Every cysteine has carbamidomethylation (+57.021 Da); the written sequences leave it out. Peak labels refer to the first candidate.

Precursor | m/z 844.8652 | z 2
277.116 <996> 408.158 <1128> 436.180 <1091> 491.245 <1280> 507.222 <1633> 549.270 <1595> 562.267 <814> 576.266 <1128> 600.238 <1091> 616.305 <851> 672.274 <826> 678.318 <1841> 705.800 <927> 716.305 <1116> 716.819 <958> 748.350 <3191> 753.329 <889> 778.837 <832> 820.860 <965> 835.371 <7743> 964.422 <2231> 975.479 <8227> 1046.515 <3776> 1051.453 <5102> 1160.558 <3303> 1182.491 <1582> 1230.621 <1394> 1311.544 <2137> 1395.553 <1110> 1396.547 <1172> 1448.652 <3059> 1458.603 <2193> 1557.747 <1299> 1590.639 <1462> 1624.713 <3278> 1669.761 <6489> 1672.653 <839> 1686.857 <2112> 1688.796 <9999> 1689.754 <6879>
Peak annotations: internal-MFE at 408.158 | y4+ at 491.245 | b4+ at 507.222 | y7+ at 748.350 | y8+ at 835.371 | y9+ at 964.422 | y10+ at 1051.453 | y11+ at 1182.491 | y12+ at 1311.544 | y13+ at 1458.603
Suggested sequence: VMFEMSESGAETQDK
Reliability: near certain, 99%
Competing matches: -
Mods: none | Precursor error: +5.3 ppm | Share of listed intensity explained: 29% | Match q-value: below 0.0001 | Observed mass: 1687.716 Da

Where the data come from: Proteolysis was carried out with trypsin. The data come from timsTOF Pro.